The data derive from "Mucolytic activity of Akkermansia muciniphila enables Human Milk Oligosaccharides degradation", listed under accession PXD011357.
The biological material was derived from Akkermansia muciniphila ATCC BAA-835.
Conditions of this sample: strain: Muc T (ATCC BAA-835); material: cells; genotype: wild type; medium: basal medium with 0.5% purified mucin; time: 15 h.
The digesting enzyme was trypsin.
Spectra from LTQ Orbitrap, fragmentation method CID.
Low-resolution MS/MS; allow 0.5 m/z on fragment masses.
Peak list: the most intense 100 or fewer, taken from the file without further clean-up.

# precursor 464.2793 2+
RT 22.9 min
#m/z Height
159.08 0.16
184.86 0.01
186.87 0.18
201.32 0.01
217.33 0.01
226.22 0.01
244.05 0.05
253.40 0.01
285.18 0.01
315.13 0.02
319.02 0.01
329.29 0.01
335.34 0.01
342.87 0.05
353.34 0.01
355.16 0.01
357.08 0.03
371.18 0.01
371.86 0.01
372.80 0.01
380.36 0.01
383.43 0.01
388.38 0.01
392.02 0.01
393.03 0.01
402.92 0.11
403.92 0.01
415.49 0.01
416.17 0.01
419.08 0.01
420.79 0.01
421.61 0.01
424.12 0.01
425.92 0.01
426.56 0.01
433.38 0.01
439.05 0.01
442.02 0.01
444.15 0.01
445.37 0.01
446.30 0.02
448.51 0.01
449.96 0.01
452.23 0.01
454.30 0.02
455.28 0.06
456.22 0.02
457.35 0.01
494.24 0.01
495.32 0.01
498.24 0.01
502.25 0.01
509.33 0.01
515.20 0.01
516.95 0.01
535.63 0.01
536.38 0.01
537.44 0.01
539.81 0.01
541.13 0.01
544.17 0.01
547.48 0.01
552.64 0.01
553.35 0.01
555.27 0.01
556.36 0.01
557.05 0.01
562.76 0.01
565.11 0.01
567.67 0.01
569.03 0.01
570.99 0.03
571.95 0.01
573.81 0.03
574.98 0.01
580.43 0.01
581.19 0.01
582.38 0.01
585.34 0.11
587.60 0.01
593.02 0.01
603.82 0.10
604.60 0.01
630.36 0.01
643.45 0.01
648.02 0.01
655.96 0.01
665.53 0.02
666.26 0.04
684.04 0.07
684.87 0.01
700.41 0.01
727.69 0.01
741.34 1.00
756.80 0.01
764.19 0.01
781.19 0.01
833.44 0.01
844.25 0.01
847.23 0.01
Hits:
* SVGVEVLPK [high]
PTMs: none
Precursor mass error: +0.4 ppm
Intensity explained: 63%
Cleavages seen: 3 of 8
Species: Akkermansia muciniphila
Assigned peaks:
y3 357.08
y5 585.34
y7 741.34
b2 186.87
b6 570.99
a2 159.08
a4 315.13
precursor-H2O 2+ 455.28
b6 M+1 571.95